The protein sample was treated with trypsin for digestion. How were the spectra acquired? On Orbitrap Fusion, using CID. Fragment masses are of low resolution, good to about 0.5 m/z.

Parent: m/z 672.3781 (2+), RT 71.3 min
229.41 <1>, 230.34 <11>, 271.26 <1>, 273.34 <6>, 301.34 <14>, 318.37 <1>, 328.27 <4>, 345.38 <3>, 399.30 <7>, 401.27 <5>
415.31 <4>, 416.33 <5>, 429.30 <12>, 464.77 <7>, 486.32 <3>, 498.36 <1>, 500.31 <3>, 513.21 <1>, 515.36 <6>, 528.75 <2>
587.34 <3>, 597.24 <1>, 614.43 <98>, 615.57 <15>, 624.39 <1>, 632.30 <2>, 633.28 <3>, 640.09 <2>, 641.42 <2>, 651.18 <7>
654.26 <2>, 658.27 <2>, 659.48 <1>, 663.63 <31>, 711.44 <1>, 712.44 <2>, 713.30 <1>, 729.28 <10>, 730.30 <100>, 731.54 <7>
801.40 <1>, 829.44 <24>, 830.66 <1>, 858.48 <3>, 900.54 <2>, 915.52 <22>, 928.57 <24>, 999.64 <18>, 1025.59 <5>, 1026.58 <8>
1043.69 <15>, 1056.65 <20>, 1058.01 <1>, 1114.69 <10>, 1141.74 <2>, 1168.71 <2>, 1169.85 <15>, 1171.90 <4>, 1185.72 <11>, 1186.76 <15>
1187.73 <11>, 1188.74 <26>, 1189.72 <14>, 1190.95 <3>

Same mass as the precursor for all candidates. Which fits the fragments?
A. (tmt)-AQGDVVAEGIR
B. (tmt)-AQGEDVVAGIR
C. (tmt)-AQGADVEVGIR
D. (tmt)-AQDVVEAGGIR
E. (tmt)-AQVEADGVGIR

Which one? B, (tmt)-AQGEDVVAGIR. Matched b and y ions per candidate: 11 for A, 17 for B, 11 for C, 8 for D and 10 for E.

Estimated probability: 99%
Fragment annotation: y3 +GIR (345.38), y4 +A (416.33), y5 +V (515.36), y6 +V (614.43), y7 +D (729.28), y8 +E (858.48), y9 +G (915.52), y10 +Q (1043.69), b1 +(tmt)-A (301.34), b2 +Q (429.30), b3 +G (486.32), b5 +ED (730.30), b6 +V (829.44), b7 +V (928.57), b8 +A (999.64), b9 +G (1056.65), b10 +I (1169.85), y3-NH3 (328.27), y4-NH3 (399.30), y10-H2O (1025.59), y10-NH3 (1026.58), a1 (273.34), a2 (401.27), a4 (587.34), a10 (1141.74), precursor-H2O(2+) (663.63)